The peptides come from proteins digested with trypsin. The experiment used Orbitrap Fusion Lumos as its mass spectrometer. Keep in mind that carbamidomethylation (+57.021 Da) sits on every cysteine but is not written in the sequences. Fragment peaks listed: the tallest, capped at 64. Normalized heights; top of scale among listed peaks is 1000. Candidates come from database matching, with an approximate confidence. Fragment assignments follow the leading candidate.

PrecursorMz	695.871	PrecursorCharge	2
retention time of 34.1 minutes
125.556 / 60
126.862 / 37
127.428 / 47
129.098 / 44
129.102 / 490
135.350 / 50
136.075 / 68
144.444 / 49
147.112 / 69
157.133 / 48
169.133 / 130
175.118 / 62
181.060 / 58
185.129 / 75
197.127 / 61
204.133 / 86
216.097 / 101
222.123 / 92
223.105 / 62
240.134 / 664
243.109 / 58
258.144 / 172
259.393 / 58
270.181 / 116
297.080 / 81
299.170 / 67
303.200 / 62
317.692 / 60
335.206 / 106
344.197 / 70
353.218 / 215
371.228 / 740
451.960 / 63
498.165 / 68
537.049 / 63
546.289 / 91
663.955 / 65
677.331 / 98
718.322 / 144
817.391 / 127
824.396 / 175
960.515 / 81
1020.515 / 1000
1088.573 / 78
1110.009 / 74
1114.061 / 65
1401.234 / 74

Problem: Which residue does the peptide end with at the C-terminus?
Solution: Lysine (K)

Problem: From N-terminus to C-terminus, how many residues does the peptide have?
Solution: Peptide length = 12 residues.

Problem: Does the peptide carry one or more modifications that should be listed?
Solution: No modification to report.

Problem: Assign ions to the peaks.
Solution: 147.112 [y1 +K], 204.133 [y2 +G], 303.200 [y3 +V], 546.289 [y5 +NE], 677.331 [y6 +M], 824.396 [y7 +F], 1020.515 [y9 +PV], 258.144 [b2 +EK], 371.228 [b3 +I], 129.102 [y1-H2O], 240.134 [b2-H2O], 353.218 [b3-H2O], 169.133 [internal PV-CO], 197.127 [internal PV], 344.197 [internal PVF], 718.322 [internal PVFMNE]

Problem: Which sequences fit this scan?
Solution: EKIPVFMNEVGK (99%)

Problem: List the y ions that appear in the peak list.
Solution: y1, y2, y3, y5, y6, y7 and y9.